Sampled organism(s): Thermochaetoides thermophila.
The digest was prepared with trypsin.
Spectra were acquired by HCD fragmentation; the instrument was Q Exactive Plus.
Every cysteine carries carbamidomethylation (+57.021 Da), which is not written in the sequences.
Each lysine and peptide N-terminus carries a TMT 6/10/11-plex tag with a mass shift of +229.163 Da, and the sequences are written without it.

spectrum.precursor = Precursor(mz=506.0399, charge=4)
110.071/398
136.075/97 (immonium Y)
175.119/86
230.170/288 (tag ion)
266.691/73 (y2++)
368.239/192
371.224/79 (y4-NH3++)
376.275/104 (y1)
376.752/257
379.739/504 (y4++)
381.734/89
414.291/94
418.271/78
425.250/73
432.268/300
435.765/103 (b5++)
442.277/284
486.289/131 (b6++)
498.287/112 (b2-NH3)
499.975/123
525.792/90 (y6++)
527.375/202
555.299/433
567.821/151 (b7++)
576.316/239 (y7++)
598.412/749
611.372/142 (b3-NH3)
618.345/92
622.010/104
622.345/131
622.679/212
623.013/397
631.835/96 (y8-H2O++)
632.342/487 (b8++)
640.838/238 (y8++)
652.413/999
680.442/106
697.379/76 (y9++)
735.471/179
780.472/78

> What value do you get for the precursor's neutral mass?
Taking the proton mass 1.00728 off the m/z and then multiplying by 4 gives 2020.130 Da.

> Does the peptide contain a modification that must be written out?
No.

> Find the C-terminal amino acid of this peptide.
K (lysine).

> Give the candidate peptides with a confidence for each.
RELLETYEPERK, probability 99%
Probably co-isolated: ALIAHQPIPVAR [z=3] - y1 175.119; b2 414.291; y4 442.277; b3 527.375; b4 598.412; y6 652.413; b5 735.471; y7 780.472